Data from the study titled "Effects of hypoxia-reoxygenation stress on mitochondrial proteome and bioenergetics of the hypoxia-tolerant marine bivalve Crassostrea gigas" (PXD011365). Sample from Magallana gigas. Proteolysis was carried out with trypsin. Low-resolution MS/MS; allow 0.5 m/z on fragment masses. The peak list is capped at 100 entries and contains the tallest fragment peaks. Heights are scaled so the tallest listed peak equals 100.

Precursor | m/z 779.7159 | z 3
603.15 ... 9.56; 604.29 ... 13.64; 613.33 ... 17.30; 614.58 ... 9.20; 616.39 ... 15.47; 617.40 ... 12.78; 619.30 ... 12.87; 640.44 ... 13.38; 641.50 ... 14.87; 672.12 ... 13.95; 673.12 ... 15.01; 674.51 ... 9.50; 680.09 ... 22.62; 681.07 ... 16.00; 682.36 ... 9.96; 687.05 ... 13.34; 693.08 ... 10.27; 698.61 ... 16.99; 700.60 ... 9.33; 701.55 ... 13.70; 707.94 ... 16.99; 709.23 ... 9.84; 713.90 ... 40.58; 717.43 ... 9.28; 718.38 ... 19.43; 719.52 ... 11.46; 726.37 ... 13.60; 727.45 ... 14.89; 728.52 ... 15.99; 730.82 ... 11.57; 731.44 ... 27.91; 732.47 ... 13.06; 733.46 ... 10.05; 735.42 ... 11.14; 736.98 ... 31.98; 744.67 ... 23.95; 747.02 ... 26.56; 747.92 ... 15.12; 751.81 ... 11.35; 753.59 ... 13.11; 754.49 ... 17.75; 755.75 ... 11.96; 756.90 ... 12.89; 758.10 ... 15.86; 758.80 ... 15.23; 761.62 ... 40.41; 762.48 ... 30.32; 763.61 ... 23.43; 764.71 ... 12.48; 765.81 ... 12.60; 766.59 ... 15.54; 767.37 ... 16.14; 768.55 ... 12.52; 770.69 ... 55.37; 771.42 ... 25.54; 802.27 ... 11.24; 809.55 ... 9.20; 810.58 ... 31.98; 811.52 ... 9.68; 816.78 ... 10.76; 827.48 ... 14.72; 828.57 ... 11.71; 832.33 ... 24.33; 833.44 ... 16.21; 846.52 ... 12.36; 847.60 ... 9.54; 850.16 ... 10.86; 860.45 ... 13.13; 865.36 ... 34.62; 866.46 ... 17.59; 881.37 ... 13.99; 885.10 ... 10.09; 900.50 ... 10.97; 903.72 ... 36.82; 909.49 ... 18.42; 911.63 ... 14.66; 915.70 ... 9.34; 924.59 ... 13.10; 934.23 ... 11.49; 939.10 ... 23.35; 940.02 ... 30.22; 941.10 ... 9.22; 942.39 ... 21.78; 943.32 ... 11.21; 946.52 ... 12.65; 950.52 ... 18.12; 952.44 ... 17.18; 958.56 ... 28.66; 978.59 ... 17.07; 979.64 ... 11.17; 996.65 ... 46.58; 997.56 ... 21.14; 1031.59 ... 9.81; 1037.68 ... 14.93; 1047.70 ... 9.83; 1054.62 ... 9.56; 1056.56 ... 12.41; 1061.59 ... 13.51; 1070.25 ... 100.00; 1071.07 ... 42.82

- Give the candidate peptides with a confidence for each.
  VVM[Oxidation]DADANRDQQLFVETLEK
Match probability: 99%

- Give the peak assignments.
  y5 = 619.30, y18^3 = 713.90, y6 or b7 = 718.38, b13^2 = 736.98, y12^2 = 753.59, y13^2 or b14^2 = 810.58, b8 = 832.33, b8+i = 833.44, y7 = 865.36, y7+i = 866.46, y15^2 = 903.72, b16^2 = 924.59, y8 = 978.59, y8+i = 979.64, y17^2 = 996.65, y18^2 = 1070.25

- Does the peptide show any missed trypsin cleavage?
  It contains 1, located after R9.

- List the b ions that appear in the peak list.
  b8, b13 and b16.

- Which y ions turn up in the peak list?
  y5, y7, y8, y12, y15, y17 and y18.

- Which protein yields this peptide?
  Cadherin-23 (CGI_10025805, K1PXB6), residues 1690 to 1709; number of other genes with the same peptide: 3.